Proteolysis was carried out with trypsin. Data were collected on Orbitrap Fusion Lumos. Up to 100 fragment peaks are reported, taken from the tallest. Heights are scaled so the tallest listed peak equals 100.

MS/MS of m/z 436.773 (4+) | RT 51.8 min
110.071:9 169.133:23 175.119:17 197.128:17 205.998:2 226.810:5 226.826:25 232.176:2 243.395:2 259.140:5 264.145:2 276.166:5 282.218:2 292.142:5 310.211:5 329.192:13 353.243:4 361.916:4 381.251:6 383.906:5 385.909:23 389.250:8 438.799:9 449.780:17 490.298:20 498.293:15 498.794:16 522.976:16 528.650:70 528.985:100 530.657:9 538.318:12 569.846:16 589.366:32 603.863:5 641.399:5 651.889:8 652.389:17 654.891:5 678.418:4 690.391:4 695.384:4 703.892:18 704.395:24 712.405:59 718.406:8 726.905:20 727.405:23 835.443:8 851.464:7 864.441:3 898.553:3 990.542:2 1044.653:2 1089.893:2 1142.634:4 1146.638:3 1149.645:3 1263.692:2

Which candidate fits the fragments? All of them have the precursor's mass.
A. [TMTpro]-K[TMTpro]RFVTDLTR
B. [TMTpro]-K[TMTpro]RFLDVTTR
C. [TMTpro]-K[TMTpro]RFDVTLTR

Answer: C ([TMTpro]-K[TMTpro]RFDVTLTR). Matching b and y ions: 6 for A, 4 for B and 9 for C.

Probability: 0.99
Explained peaks:
175.119: y1
276.166: y2
389.250: y3
490.298: y4
589.366: y5
704.395: y6
851.464: y7
385.909: b4³⁺
678.418: b6²⁺
259.140: y2-NH3
990.542: y8-NH3
438.799: b2-NH3²⁺
569.846: b4-NH3²⁺